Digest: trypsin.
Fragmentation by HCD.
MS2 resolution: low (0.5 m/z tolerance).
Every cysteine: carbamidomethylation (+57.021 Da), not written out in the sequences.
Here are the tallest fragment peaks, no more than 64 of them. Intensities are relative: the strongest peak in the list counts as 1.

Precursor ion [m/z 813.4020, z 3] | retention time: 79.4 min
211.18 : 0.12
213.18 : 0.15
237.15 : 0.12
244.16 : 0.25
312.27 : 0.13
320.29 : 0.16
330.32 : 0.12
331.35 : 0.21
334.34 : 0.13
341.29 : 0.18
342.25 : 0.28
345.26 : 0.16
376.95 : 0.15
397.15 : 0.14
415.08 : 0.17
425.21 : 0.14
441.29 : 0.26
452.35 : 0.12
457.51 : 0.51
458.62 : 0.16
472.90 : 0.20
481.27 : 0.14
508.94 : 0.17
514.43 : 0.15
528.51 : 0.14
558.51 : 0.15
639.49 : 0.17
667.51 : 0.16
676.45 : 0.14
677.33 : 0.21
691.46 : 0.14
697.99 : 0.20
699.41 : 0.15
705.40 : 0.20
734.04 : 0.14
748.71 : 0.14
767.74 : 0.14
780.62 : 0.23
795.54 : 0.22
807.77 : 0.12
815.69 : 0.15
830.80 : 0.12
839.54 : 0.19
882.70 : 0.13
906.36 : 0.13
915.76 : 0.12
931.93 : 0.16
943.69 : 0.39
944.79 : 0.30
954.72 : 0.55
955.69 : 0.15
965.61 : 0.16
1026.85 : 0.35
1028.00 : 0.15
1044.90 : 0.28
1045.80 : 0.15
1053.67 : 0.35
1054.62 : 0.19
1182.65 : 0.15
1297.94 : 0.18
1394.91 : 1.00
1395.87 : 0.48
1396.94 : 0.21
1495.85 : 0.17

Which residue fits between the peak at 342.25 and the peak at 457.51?
The observed gap, 115.26, agrees with the residue mass of aspartate (D), 115.03.

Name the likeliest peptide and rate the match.
RKGDPLLYTPDEVDYMDVSPK [firm, 99%]

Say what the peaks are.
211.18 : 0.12 [?]
213.18 : 0.15 [?]
237.15 : 0.12 [?]
244.16 : 0.25 [y2]
312.27 : 0.13 [?]
320.29 : 0.16 [?]
330.32 : 0.12 [?]
331.35 : 0.21 [y3]
334.34 : 0.13 [b6++]
341.29 : 0.18 [?]
342.25 : 0.28 [b3]
345.26 : 0.16 [?]
376.95 : 0.15 [?]
397.15 : 0.14 [?]
415.08 : 0.17 [?]
425.21 : 0.14 [?]
441.29 : 0.26 [?]
452.35 : 0.12 [?]
457.51 : 0.51 [b4]
458.62 : 0.16 [b4 M+1]
472.90 : 0.20 [?]
481.27 : 0.14 [?]
508.94 : 0.17 [?]
514.43 : 0.15 [?]
528.51 : 0.14 [?]
558.51 : 0.15 [?]
639.49 : 0.17 [?]
667.51 : 0.16 [b6]
676.45 : 0.14 [y6]
677.33 : 0.21 [?]
691.46 : 0.14 [?]
697.99 : 0.20 [y12++]
699.41 : 0.15 [?]
705.40 : 0.20 [?]
734.04 : 0.14 [b13-H2O++]
748.71 : 0.14 [y13++]
767.74 : 0.14 [?]
780.62 : 0.23 [b7]
795.54 : 0.22 [?]
807.77 : 0.12 [prec-H2O+++]
815.69 : 0.15 [?]
830.80 : 0.12 [?]
839.54 : 0.19 [y7]
882.70 : 0.13 [?]
906.36 : 0.13 [?]
915.76 : 0.12 [?]
931.93 : 0.16 [?]
943.69 : 0.39 [b8]
944.79 : 0.30 [?]
954.72 : 0.55 [y8]
955.69 : 0.15 [y8 M+1]
965.61 : 0.16 [?]
1026.85 : 0.35 [b9-H2O]
1028.00 : 0.15 [b9-H2O M+1]
1044.90 : 0.28 [b9]
1045.80 : 0.15 [b9 M+1]
1053.67 : 0.35 [y9]
1054.62 : 0.19 [?]
1182.65 : 0.15 [y10]
1297.94 : 0.18 [?]
1394.91 : 1.00 [y12]
1395.87 : 0.48 [y12 M+1]
1396.94 : 0.21 [?]
1495.85 : 0.17 [y13]

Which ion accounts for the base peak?
At m/z 1394.91 the ion is y12, which denotes the last 12 residues (PDEVDYMDVSPK), charge 1+.